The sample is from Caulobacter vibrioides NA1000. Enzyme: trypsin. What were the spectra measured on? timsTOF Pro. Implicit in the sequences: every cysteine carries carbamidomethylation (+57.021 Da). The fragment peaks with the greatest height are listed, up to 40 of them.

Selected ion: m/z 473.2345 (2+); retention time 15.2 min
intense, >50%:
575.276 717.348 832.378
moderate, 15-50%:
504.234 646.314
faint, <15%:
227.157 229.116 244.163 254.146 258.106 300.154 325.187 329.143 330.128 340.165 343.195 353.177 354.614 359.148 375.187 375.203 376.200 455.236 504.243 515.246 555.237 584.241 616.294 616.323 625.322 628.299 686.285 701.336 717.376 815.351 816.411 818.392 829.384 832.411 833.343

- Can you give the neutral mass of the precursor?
  By the relation M = (m/z − 1.00728) × 2, M is 944.454 Da.

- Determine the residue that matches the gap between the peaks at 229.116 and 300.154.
  The match is alanine (A): gap 71.038, residue mass 71.037.

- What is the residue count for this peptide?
  It has 9 residues.

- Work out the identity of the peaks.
  717.348 -> y7 | 832.378 -> y8 | 575.276 -> y5 | 646.314 -> y6 | 504.243 -> y4 | 300.154 -> b3 | 229.116 -> b2 | 628.299 -> y6-H2O | 258.106 -> DAA internal | 353.177 -> b4-H2O | 329.143 -> DAAA internal | 375.203 -> y3 | 330.128 -> AEE internal | 815.351 -> y8-NH3

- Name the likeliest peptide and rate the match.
  IDAAAEEAR
Assignment confidence: 99%
Competing matches: none

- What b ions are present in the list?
  b2 and b3.

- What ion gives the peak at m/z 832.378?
  The ion y8 accounts for m/z 832.378: the last 8 residues (DAAAEEAR), charge 1+.